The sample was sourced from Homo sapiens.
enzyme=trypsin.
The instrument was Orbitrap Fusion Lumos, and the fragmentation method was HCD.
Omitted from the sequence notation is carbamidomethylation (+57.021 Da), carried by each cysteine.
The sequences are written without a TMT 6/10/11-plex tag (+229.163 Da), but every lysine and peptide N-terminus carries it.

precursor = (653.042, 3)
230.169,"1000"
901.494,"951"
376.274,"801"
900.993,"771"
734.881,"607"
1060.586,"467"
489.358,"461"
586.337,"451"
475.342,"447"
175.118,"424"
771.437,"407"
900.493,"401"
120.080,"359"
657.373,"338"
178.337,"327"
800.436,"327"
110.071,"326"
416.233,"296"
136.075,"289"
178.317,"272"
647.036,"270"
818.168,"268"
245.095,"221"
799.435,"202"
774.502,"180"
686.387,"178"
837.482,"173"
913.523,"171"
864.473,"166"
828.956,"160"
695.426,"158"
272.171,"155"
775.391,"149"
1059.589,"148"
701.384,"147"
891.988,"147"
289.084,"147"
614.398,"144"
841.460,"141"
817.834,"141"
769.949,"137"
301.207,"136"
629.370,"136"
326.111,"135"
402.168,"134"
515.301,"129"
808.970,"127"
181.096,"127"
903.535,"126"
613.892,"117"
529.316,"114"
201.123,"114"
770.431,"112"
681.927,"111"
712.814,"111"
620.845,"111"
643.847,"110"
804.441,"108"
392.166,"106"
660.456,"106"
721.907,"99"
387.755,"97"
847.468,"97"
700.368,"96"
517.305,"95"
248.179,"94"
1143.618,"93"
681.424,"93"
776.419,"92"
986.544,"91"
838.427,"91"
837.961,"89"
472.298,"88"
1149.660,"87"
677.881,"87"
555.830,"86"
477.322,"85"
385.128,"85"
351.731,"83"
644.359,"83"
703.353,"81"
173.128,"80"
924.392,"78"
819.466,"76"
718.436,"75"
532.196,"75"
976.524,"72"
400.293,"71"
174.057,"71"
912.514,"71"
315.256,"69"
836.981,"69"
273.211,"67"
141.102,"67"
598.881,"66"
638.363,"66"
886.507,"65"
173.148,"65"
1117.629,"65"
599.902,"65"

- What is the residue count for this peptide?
  Its length is 14 residues.

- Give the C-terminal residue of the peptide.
  Lysine (K).

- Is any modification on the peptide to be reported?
  No, there is none to report.

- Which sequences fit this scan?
  ADVAPSAIRENDIK [0.99]

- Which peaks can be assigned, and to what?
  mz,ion
230.17,whole tag
273.21,a1
301.21,b1
376.27,y1
416.23,b2
489.36,y2
515.30,b3
555.83,b9++
586.34,b4
647.04,precursor-H2O+++
677.88,y10-NH3++
686.39,y10++
721.91,y11++
734.88,b12++
771.44,y12++
828.96,y13++
841.46,b7
847.47,y5
986.54,y6-NH3

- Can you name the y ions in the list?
  y1, y2, y5, y10, y11, y12 and y13.

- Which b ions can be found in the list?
  b1, b2, b3, b4, b7, b9 and b12.

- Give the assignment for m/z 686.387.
  You are looking at y10++ at m/z 686.387, which corresponds to the last 10 residues (PSAIRENDIK), charge 2+.